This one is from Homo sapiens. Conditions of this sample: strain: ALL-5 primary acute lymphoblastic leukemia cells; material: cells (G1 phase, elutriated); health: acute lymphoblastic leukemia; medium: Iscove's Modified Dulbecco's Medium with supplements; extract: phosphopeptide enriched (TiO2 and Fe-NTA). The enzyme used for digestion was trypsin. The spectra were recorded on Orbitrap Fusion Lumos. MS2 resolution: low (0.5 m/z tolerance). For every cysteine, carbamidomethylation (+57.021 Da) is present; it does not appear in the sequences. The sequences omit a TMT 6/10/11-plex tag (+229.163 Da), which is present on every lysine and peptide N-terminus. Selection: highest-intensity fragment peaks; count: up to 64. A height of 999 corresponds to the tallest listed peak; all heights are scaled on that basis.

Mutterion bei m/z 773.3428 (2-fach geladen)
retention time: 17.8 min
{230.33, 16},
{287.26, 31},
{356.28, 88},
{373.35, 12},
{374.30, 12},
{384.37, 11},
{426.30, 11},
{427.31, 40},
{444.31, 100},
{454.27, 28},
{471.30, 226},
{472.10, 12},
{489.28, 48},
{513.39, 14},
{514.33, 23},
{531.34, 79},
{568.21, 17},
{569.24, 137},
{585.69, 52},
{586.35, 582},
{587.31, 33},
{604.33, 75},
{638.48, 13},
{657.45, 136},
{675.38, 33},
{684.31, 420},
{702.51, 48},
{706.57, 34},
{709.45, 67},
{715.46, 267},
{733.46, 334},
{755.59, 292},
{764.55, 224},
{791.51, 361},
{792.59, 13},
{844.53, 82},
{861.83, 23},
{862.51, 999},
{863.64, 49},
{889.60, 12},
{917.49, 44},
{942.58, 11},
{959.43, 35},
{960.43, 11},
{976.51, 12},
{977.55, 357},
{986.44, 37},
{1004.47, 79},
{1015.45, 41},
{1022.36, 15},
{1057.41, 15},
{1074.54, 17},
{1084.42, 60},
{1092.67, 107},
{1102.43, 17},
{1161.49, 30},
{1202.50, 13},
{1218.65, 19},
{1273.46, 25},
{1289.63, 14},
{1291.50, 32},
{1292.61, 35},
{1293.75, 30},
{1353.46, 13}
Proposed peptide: GS(+79.97)DDAPYSPTAR (0.99)
Formula: C59[13C]4H98N16[15N]O26P
Calculated monoisotopic mass: 1544.6711 Da
Share of listed intensity explained: 73%
Backbone bonds with an ion: 7 of 11
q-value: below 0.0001
Protein: Lysine-specific demethylase PHF2 (PHF2, O75151)
Position in protein: 898-909
Taxon: Homo sapiens
Labelled peaks: 287.26 -> b1, 356.28 -> b2-H3PO4, 427.31 -> y4-NH3, 444.31 -> y4, 454.27 -> b2, 471.30 -> b3-H3PO4, 489.28 -> y9 2+, 514.33 -> y5-NH3, 531.34 -> y5, 569.24 -> b3, 586.35 -> b4-H3PO4, 587.31 -> b4-H3PO4 isotope, 657.45 -> b5-H3PO4, 684.31 -> b4, 764.55 -> precursor-H2O 2+, 791.51 -> y7, 792.59 -> y7 isotope, 844.53 -> y8-H2O, 862.51 -> y8, 863.64 -> y8 isotope, 917.49 -> b7-H3PO4, 959.43 -> y9-H2O, 977.55 -> y9, 1004.47 -> b8-H3PO4, 1015.45 -> b7, 1084.42 -> b8-H2O, 1092.67 -> y10, 1161.49 -> y11-H3PO4